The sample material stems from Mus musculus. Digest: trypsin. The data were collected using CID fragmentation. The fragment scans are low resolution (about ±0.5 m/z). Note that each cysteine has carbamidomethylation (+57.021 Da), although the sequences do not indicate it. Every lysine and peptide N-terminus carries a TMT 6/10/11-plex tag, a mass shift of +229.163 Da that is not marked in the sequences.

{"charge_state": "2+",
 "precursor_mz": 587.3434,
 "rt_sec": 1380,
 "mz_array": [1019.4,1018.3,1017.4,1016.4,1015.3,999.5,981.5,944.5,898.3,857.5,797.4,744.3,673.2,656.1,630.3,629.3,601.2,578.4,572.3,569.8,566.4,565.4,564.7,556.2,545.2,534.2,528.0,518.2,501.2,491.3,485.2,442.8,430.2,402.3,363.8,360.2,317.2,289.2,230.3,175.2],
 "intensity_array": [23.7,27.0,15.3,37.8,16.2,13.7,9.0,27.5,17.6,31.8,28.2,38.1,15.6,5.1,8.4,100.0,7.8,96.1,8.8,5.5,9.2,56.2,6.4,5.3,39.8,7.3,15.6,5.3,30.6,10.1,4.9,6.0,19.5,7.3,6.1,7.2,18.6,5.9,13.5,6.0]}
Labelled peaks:
175.2  y1+
545.2  y5+
673.2  y6+
744.3  y7+
857.5  y8+
317.2  b1+
430.2  b2+
501.2  b3+
629.3  b4+
797.4  b6+
898.3  b7+
999.5  b8+
360.2  y3-NH3+
656.1  y6-NH3+
981.5  b8-H2O+
289.2  a1+
402.3  a2+
601.2  a4+
578.4  parent-H2O++
630.3  b4+ isotope
Proposed peptides:
* SLAQPATTR, 99%
Mods: only the fixed ones | Backbone bonds with an ion: 7 of 8